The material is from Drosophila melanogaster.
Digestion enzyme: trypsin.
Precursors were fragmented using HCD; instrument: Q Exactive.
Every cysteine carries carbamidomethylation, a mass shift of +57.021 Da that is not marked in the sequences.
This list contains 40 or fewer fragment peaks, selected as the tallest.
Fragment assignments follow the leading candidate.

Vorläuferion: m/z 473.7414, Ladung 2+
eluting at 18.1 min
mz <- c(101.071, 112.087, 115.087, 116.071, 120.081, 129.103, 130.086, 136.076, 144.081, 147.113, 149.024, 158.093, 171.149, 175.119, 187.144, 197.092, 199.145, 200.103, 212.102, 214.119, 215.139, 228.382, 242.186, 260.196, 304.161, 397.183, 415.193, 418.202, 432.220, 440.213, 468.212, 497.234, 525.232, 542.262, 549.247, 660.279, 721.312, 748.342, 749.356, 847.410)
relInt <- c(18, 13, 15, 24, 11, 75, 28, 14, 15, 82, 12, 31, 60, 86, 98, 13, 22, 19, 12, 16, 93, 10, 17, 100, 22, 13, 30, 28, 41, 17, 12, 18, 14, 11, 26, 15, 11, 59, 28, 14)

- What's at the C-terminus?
  Arginine, symbol R.

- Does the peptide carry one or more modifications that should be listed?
  Nope.

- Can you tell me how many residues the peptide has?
  Number of residues: 9.

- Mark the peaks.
  - 175.119: y1 +R
- 304.161: y2 +E
- 418.202: y4 +GG
- 549.247: y5 +M
- 748.342: y7 +AQ
- 847.410: y8 +V
- 199.145: b2 +VV
- 158.093: y1-NH3
- 660.279: y6-NH3
- 171.149: a2
- 242.186: a3
- 101.071: immonium Q
- 112.087: immonium R-NH3

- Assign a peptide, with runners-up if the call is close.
  VVAQMGGER (prob. 0.99)